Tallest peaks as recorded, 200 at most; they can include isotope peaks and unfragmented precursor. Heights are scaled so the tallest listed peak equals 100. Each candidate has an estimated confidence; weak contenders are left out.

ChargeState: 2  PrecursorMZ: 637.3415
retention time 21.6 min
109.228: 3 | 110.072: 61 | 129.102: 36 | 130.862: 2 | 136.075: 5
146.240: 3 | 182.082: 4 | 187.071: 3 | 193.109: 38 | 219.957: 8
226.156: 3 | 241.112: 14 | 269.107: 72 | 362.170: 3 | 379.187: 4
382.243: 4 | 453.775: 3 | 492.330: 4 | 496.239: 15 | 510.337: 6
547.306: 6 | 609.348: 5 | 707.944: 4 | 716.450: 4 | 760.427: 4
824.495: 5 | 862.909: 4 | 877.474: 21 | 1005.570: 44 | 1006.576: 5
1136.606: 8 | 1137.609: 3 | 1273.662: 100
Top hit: HMKGPKVKGEY 99%
Modified residues: none
Formula: C57H92N16O15S
Error: +2.8 ppm
Intensity explained: 75%
Backbone bonds with an ion: 6 of 10
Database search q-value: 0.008
Taxon: Homo sapiens
Precursor neutral mass: 1272.668 Da
Fragment ions: precursor 1273.66, b2 269.11, imm H 110.07, y9 1005.57, y8 877.47, y4 496.24, a2 241.11, y10 1136.61, int(PKVKG) 510.34, y9 M+1 1006.58, imm Y 136.08, b3-H2O 379.19, y1 182.08, int(GPKV) 382.24, b7-H2O 760.43, int(PK) 226.16, b8 2+ 453.78, int(GE) 187.07, y10 M+1 1137.61

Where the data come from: organism=Homo sapiens. The study maps the MHC class I immunopeptidome of human melanoma to identify tumor antigens for immunotherapy. HLA class I-bound peptides were immunopurified and sequenced by LC-MS/MS, and the peptides were identified against sample-specific databases built from RNA-sequencing. The deposited runs come from several melanoma samples (cell lines or tumor tissues), each injected once or twice, with no treatment groups. Note that the peptides were measured with no protease digestion. Acquisition instrument: orbitrap.